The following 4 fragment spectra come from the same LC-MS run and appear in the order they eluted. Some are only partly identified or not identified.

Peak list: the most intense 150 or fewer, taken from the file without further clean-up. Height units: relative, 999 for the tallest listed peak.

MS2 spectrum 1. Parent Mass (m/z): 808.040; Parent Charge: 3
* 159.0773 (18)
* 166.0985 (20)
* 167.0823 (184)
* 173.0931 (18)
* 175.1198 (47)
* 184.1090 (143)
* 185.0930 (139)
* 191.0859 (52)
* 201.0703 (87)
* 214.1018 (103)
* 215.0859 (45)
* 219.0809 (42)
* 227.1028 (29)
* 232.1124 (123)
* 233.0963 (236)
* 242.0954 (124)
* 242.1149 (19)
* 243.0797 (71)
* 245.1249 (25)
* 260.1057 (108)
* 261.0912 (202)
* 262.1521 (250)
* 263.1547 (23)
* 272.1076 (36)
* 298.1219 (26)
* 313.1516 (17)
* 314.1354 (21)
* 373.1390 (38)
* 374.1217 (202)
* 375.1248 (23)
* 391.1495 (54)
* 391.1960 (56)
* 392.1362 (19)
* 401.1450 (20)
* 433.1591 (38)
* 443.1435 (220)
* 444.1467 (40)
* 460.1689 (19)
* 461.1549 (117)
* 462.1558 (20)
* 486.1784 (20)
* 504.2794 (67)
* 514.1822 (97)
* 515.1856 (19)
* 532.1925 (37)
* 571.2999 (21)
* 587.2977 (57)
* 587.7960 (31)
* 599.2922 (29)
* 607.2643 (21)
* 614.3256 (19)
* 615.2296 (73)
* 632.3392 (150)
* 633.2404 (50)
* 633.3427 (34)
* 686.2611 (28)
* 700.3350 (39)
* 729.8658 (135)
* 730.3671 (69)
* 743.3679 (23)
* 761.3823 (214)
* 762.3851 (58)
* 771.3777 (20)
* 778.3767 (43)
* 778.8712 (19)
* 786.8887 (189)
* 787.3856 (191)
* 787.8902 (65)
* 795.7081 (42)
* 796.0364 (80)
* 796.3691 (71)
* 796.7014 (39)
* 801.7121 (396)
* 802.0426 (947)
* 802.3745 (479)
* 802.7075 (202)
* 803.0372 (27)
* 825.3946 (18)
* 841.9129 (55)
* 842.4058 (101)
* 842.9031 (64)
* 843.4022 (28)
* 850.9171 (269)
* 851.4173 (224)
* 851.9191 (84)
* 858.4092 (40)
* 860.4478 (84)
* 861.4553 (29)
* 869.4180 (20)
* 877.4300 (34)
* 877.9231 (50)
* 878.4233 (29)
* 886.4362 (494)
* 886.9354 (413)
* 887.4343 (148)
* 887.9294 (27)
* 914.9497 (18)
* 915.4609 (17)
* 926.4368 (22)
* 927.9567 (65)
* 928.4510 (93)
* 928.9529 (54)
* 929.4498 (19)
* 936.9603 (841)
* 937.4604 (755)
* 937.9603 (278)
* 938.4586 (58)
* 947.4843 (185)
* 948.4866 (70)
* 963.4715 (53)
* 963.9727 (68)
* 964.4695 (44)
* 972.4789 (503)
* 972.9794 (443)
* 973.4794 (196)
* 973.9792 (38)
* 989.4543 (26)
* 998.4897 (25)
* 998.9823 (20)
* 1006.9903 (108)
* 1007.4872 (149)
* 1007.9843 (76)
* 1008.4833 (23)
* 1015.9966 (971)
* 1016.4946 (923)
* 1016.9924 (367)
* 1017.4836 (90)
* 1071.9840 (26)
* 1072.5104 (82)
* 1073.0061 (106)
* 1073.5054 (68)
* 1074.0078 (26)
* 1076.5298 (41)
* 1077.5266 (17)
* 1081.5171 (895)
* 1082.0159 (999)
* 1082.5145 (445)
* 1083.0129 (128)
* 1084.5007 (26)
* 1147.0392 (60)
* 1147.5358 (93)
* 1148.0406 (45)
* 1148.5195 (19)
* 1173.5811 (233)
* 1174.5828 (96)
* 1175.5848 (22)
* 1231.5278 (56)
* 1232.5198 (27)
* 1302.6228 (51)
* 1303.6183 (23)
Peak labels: 159.0773 (internal SA), 173.0931 (internal AT), 175.1198 (y1), 191.0859 (internal MS-CO), 201.0703 (internal MS-H2O), 219.0809 (internal MS), 227.1028 (internal EP), 233.0963 (a2), 243.0797 (b2-H2O), 245.1249 (y2-NH3), 261.0912 (b2), 262.1521 (y2), 263.1547 (y2 isotope), 314.1354 (internal PES), 374.1217 (b3-H2O), 375.1248 (b3-H2O isotope), 391.1960 (y3), 392.1362 (b3), 461.1549 (b4-H2O), 462.1558 (b4-H2O isotope), 504.2794 (y4), 532.1925 (b5-H2O), 587.2977 (y10 2+), 587.7960 (y10 2+ isotope), 614.3256 (y5-H2O), 632.3392 (y5), 633.2404 (b6-H2O), 633.3427 (y5 isotope), 729.8658 (y12 2+), 730.3671 (y12 2+ isotope), 743.3679 (y6-H2O), 761.3823 (y6), 762.3851 (y6 isotope), 778.3767 (y13-NH3 2+), 786.8887 (y13 2+), 787.3856 (y13 2+ isotope), 787.8902 (y13 2+ 2nd isotope), 802.0426 (precursor-H2O 3+), 802.3745 (precursor-H2O 3+ isotope), 802.7075 (precursor-H2O 3+ 2nd isotope), 803.0372 (precursor-H2O 3+ 3rd isotope), 841.9129 (y14-H2O 2+), 842.4058 (y14-NH3 2+), 842.9031 (y14-NH3 2+ isotope), 843.4022 (y14-NH3 2+ 2nd isotope), 850.9171 (y14 2+), 851.4173 (y14 2+ isotope), 851.9191 (y14 2+ 2nd isotope), 860.4478 (y7), 861.4553 (y7 isotope), 877.4300 (y15-H2O 2+), 877.9231 (y15-NH3 2+), 878.4233 (y15-NH3 2+ isotope), 886.4362 (y15 2+), 886.9354 (y15 2+ isotope), 887.4343 (y15 2+ 2nd isotope), 887.9294 (y15 2+ 3rd isotope), 927.9567 (y16-H2O 2+), 928.4510 (y16-NH3 2+), 928.9529 (y16-NH3 2+ isotope), 929.4498 (y16-NH3 2+ 2nd isotope), 936.9603 (y16 2+), 937.4604 (y16 2+ isotope), 937.9603 (y16 2+ 2nd isotope), 938.4586 (y16 2+ 3rd isotope), 947.4843 (y8), 948.4866 (y8 isotope), 963.4715 (y17-H2O 2+), 963.9727 (y17-NH3 2+), 964.4695 (y17-NH3 2+ isotope), 972.4789 (y17 2+), 972.9794 (y17 2+ isotope), 973.4794 (y17 2+ 2nd isotope), 973.9792 (y17 2+ 3rd isotope), 1006.9903 (y18-H2O 2+), 1007.4872 (y18-NH3 2+), 1007.9843 (y18-NH3 2+ isotope), 1008.4833 (y18-NH3 2+ 2nd isotope), 1015.9966 (y18 2+), 1016.4946 (y18 2+ isotope), 1016.9924 (y18 2+ 2nd isotope), 1071.9840 (b19-H2O 2+), 1072.5104 (y19-H2O 2+), 1073.0061 (y19-H2O 2+ isotope), 1073.5054 (y19-H2O 2+ 2nd isotope), 1074.0078 (y19-H2O 2+ 3rd isotope), 1076.5298 (y9), 1077.5266 (y9 isotope), 1081.5171 (y19 2+), 1082.0159 (y19 2+ isotope), 1082.5145 (y19 2+ 2nd isotope), 1083.0129 (y19 2+ 3rd isotope), 1147.0392 (y20 2+), 1147.5358 (y20 2+ isotope), 1148.0406 (y20 2+ 2nd isotope), 1173.5811 (y10), 1174.5828 (y10 isotope), 1175.5848 (y10 2nd isotope), 1231.5278 (b11-H2O), 1302.6228 (y11), 1303.6183 (y11 isotope)
Putative peptide: Q(deam)MMSATAQNREPESVEQLESR
Certainty: 50%
Competing matches: QMMSATAQNREPESVEQLESR selected as M+1 (45%)
The 1 Da shift has two readings: isotope or deamidation.
Protein: Sorting nexin-8 (SNX8, Q9Y5X2)
Protein's organism: Homo sapiens

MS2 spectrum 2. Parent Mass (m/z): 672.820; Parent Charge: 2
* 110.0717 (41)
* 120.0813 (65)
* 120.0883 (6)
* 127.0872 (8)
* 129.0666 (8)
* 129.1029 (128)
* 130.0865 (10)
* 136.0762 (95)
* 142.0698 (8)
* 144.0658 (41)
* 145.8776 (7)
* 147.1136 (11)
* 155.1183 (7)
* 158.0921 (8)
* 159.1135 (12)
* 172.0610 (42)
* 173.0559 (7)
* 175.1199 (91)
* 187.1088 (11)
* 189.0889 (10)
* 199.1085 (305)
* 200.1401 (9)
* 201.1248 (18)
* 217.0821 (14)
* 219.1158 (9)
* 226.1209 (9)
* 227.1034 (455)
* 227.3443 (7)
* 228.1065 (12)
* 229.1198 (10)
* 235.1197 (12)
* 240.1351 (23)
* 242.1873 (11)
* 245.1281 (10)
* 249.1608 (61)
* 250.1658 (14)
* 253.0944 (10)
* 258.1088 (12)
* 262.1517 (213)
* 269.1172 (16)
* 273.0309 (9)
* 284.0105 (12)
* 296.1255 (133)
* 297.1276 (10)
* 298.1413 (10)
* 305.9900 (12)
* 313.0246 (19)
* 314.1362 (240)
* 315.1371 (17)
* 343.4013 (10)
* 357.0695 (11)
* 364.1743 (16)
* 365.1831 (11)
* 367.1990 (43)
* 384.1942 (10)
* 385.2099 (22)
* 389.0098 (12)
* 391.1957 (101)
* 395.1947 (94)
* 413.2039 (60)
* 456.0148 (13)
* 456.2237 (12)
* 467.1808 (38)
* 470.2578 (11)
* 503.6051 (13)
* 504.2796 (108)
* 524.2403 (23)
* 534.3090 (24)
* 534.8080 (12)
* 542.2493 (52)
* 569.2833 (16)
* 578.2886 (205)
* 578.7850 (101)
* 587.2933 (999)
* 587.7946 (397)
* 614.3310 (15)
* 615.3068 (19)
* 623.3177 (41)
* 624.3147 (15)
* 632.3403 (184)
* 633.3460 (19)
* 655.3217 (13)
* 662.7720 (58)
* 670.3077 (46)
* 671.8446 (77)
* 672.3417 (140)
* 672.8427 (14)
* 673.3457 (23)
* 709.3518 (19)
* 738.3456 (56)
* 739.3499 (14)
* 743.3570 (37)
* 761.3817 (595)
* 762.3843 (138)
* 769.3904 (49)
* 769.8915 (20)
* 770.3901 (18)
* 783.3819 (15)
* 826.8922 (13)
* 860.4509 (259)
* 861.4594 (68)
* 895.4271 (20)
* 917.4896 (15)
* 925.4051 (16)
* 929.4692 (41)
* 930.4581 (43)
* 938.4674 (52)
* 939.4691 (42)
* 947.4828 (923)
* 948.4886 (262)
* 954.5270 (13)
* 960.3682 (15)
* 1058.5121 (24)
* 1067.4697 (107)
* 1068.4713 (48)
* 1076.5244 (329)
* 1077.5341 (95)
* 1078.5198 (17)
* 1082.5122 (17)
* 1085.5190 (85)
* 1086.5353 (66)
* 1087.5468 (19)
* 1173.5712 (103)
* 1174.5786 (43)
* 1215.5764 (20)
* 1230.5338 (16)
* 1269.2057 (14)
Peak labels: 144.0658 (a1), 158.0921 (y1-NH3), 159.1135 (internal SV-CO), 172.0610 (b1), 175.1199 (y1), 187.1088 (internal SV), 189.0889 (internal ES-CO), 199.1085 (internal PE-CO), 201.1248 (internal VE-CO), 217.0821 (internal ES), 227.1034 (internal PE), 228.1065 (internal PE isotope), 229.1198 (internal VE), 245.1281 (y2-NH3), 258.1088 (internal EQ), 262.1517 (y2), 269.1172 (b2), 296.1255 (internal PES-H2O), 297.1276 (internal PES-H2O isotope), 314.1362 (internal PES), 315.1371 (internal PES isotope), 391.1957 (y3), 413.2039 (internal PESV), 467.1808 (b4-H2O), 504.2796 (y4), 542.2493 (internal PESVE), 578.2886 (y10-H2O 2+), 578.7850 (y10-H2O 2+ isotope), 587.2933 (y10 2+), 587.7946 (y10 2+ isotope), 614.3310 (y5-H2O), 615.3068 (y5-NH3), 632.3403 (y5), 633.3460 (y5 isotope), 670.3077 (internal PESVEQ), 761.3817 (y6), 762.3843 (y6 isotope), 860.4509 (y7), 861.4594 (y7 isotope), 929.4692 (y8-H2O), 930.4581 (y8-NH3), 947.4828 (y8), 948.4886 (y8 isotope), 1058.5121 (y9-H2O), 1076.5244 (y9), 1077.5341 (y9 isotope), 1173.5712 (y10), 1174.5786 (y10 isotope)
Putative peptide: (ac)-EPESVEQLESR
Certainty: 99%
Calculated monoisotopic mass: 1343.6205 Da
Protein: Sorting nexin-8 (SNX8, Q9Y5X2)
Protein's organism: Homo sapiens

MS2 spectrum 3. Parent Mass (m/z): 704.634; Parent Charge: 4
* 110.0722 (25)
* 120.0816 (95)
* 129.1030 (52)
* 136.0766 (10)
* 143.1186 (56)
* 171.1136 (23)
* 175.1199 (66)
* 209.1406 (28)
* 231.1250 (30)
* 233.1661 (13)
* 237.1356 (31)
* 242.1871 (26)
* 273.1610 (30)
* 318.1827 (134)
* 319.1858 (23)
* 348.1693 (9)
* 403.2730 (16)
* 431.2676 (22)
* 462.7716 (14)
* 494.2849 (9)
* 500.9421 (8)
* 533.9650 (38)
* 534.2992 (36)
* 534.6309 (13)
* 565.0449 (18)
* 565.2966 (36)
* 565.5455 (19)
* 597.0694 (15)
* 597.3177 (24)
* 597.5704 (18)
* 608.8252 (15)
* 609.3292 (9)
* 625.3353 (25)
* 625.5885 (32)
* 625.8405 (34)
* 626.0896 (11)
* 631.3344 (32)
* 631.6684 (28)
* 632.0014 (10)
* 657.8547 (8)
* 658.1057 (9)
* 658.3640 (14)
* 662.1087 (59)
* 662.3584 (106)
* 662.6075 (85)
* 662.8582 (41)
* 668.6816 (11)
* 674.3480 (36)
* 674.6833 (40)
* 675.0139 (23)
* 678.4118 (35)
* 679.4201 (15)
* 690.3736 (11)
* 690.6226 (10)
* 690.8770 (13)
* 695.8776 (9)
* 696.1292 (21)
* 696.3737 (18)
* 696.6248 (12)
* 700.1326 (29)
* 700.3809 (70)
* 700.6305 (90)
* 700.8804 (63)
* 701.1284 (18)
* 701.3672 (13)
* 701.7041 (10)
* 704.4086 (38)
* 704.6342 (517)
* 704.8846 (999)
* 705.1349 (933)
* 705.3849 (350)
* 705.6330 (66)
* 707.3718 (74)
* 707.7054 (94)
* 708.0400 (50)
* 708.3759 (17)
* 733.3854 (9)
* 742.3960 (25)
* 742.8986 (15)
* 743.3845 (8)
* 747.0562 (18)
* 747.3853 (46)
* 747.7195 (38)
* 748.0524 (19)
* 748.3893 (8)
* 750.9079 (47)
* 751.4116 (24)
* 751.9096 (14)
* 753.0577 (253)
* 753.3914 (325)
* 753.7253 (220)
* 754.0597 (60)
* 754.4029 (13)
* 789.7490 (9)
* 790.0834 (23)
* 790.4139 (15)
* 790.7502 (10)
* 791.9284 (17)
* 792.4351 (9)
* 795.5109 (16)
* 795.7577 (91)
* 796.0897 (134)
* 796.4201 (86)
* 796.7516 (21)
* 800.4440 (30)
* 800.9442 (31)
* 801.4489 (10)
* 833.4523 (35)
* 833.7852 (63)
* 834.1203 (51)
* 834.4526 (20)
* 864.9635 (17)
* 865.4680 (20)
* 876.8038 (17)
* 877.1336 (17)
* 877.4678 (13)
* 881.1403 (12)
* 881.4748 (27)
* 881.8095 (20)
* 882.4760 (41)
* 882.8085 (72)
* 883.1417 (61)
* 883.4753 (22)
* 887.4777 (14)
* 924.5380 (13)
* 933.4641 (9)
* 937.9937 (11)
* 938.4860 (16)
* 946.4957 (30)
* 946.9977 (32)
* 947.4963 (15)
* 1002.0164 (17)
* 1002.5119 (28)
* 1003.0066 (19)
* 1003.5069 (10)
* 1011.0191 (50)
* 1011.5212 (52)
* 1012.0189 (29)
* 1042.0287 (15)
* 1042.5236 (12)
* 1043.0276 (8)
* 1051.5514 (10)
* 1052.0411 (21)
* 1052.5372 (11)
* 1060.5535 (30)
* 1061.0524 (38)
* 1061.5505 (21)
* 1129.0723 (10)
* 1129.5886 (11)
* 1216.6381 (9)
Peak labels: 110.0722 (immonium H), 120.0816 (immonium F), 136.0766 (immonium Y), 143.1186 (a2), 171.1136 (b2), 175.1199 (y1), 209.1406 (internal HV-CO), 237.1356 (internal HV), 242.1871 (internal LK), 318.1827 (b3), 319.1858 (b3 isotope), 403.2730 (a4), 431.2676 (b4), 462.7716 (b8 2+), 494.2849 (y3), 500.9421 (y12 3+), 533.9650 (y13 3+), 534.2992 (y13 3+ isotope), 534.6309 (y13 3+ 2nd isotope), 608.8252 (b10 2+), 609.3292 (b10 2+ isotope), 631.3344 (y15 3+), 631.6684 (y15 3+ isotope), 632.0014 (y15 3+ 2nd isotope), 658.3640 (b11 2+), 662.1087 (y21 4+), 662.3584 (y21 4+ isotope), 662.6075 (y21 4+ 2nd isotope), 662.8582 (y21 4+ 3rd isotope), 674.3480 (y16 3+), 674.6833 (y16 3+ isotope), 675.0139 (y16 3+ 2nd isotope), 678.4118 (b6-H2O), 679.4201 (b6-H2O isotope), 700.1326 (precursor-H2O 4+), 700.3809 (precursor-NH3 4+), 700.6305 (precursor-NH3 4+ isotope), 700.8804 (precursor-NH3 4+ 2nd isotope), 701.1284 (precursor-NH3 4+ 3rd isotope), 704.6342 (precursor 4+), 704.8846 (precursor 4+ isotope), 705.1349 (precursor 4+ 2nd isotope), 705.3849 (precursor 4+ 3rd isotope), 707.3718 (y17 3+), 707.7054 (y17 3+ isotope), 708.0400 (y17 3+ 2nd isotope), 708.3759 (y17 3+ 3rd isotope), 742.3960 (y12-NH3 2+), 742.8986 (y12-NH3 2+ isotope), 750.9079 (y12 2+), 751.4116 (y12 2+ isotope), 751.9096 (y12 2+ 2nd isotope), 753.0577 (y18 3+), 753.3914 (y18 3+ isotope), 753.7253 (y18 3+ 2nd isotope), 754.0597 (y18 3+ 3rd isotope), 791.9284 (y13-NH3 2+), 792.4351 (y13-NH3 2+ isotope), 795.7577 (y19 3+), 796.0897 (y19 3+ isotope), 796.4201 (y19 3+ 2nd isotope), 796.7516 (y19 3+ 3rd isotope), 800.4440 (y13 2+), 800.9442 (y13 2+ isotope), 801.4489 (y13 2+ 2nd isotope), 833.4523 (y20 3+), 833.7852 (y20 3+ isotope), 834.1203 (y20 3+ 2nd isotope), 834.4526 (y20 3+ 3rd isotope), 864.9635 (y14 2+), 865.4680 (y14 2+ isotope), 881.1403 (b22 3+), 881.4748 (b22 3+ isotope), 881.8095 (b22 3+ 2nd isotope), 882.4760 (y21 3+), 882.8085 (y21 3+ isotope), 883.1417 (y21 3+ 2nd isotope), 883.4753 (y21 3+ 3rd isotope), 887.4777 (b15 2+), 924.5380 (b8), 946.4957 (y15 2+), 946.9977 (y15 2+ isotope), 947.4963 (y15 2+ 2nd isotope), 1002.0164 (y16-H2O 2+), 1002.5119 (y16-NH3 2+), 1003.0066 (y16-NH3 2+ isotope), 1003.5069 (y16-NH3 2+ 2nd isotope), 1011.0191 (y16 2+), 1011.5212 (y16 2+ isotope), 1012.0189 (y16 2+ 2nd isotope), 1051.5514 (y17-H2O 2+), 1052.0411 (y17-NH3 2+), 1052.5372 (y17-NH3 2+ isotope), 1060.5535 (y17 2+), 1061.0524 (y17 2+ isotope), 1061.5505 (y17 2+ 2nd isotope), 1216.6381 (b10)
Putative peptide: GLFLKHVEYEVSSQRFKSSVYRR
Certainty: 99%
Calculated monoisotopic mass: 2814.4929 Da
Protein: Sorting nexin-8 (SNX8, Q9Y5X2)
Protein's organism: Homo sapiens

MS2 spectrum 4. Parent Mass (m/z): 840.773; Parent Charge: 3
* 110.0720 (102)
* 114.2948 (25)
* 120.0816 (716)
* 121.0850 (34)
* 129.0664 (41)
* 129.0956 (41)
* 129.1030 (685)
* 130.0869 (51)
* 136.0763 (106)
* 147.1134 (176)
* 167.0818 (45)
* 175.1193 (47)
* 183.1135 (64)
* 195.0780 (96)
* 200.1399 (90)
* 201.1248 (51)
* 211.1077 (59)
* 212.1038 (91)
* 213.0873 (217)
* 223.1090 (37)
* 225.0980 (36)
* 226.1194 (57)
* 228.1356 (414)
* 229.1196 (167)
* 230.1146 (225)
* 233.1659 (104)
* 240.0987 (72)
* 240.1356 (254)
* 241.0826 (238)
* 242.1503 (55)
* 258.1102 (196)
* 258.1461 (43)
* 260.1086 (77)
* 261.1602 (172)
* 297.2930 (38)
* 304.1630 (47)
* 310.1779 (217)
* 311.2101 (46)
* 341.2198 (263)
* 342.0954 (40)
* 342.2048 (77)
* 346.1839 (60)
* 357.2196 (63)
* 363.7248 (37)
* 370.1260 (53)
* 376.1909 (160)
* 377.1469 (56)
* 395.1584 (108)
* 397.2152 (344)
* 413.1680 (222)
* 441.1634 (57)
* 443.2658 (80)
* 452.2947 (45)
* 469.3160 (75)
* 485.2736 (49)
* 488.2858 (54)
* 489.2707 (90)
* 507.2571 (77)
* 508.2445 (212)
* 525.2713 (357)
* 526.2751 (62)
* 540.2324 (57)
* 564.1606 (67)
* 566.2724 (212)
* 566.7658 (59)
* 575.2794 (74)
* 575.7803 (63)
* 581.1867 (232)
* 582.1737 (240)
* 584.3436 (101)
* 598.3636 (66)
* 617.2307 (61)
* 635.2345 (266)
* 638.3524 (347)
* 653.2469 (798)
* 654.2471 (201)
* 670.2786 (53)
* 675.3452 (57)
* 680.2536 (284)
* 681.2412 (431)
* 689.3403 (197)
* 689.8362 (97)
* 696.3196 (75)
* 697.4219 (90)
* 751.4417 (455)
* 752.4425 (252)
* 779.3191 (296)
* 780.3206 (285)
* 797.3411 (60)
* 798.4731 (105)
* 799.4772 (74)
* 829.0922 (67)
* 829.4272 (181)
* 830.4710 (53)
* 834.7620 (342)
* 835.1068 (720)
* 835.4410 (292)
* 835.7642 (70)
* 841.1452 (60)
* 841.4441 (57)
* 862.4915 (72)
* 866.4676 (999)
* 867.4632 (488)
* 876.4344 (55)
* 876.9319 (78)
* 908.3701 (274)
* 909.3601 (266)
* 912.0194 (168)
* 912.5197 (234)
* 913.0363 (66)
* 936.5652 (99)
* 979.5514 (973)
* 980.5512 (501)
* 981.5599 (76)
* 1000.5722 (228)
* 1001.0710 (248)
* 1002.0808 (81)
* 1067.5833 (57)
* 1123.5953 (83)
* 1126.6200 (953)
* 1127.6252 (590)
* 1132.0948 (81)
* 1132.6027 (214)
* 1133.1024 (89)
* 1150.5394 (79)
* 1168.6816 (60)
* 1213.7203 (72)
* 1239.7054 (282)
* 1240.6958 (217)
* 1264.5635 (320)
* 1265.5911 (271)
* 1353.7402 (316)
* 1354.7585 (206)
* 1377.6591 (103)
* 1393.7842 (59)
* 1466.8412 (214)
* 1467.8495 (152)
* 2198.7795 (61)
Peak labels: 120.0816 (immonium F), 121.0850 (immonium F isotope), 129.1030 (y1-H2O), 130.0869 (y1-NH3), 136.0763 (immonium Y), 147.1134 (y1), 200.1399 (internal LN-CO), 201.1248 (internal VE-CO), 211.1077 (internal VE-H2O), 213.0873 (a2), 228.1356 (internal LN), 229.1196 (internal VE), 233.1659 (internal LF-CO), 240.1356 (internal EK-H2O), 241.0826 (b2), 242.1503 (internal LQ), 258.1461 (internal EK), 261.1602 (internal LF), 310.1779 (y2), 341.2198 (internal LNL), 342.2048 (internal LDL), 370.1260 (b3), 376.1909 (internal FLD), 397.2152 (y3), 469.3160 (internal KLNL), 485.2736 (internal EKLN), 488.2858 (internal LNLF), 489.2707 (internal LFLD), 507.2571 (y4-H2O), 508.2445 (y4-NH3), 525.2713 (y4), 526.2751 (y4 isotope), 575.2794 (b10-H2O 2+), 575.7803 (b10-H2O 2+ isotope), 581.1867 (b5-H2O), 582.1737 (b5-NH3), 638.3524 (y5), 680.2536 (b6-H2O), 681.2412 (b6-NH3), 689.3403 (b12-NH3 2+), 689.8362 (b12-NH3 2+ isotope), 751.4417 (y6), 752.4425 (y6 isotope), 779.3191 (b7-H2O), 780.3206 (b7-H2O isotope), 797.3411 (b7), 834.7620 (precursor-H2O 3+), 835.1068 (precursor-NH3 3+), 835.4410 (precursor-NH3 3+ isotope), 862.4915 (y14 2+), 866.4676 (y7), 867.4632 (y7 isotope), 876.4344 (b15-H2O 2+), 876.9319 (b15-NH3 2+), 908.3701 (b8-H2O), 909.3601 (b8-NH3), 912.0194 (y15 2+), 912.5197 (y15 2+ isotope), 979.5514 (y8), 980.5512 (y8 isotope), 981.5599 (y8 2nd isotope), 1067.5833 (y18-NH3 2+), 1126.6200 (y9), 1127.6252 (y9 isotope), 1132.0948 (y19-NH3 2+), 1132.6027 (y19-NH3 2+ isotope), 1133.1024 (y19-NH3 2+ 2nd isotope), 1150.5394 (b10-NH3), 1239.7054 (y10), 1264.5635 (b11-NH3), 1353.7402 (y11), 1377.6591 (b12-NH3), 1466.8412 (y12), 1467.8495 (y12 isotope)
Putative peptide: (pyro)-QEENDVVEKLNLFLDLLQSYK
Certainty: 99%
Calculated monoisotopic mass: 2519.2795 Da
Protein: Sorting nexin-8 (SNX8, Q9Y5X2)
Protein's organism: Homo sapiens

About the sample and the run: The sample is from Homo sapiens. Digestion enzyme: trypsin. Spectra were acquired by HCD fragmentation.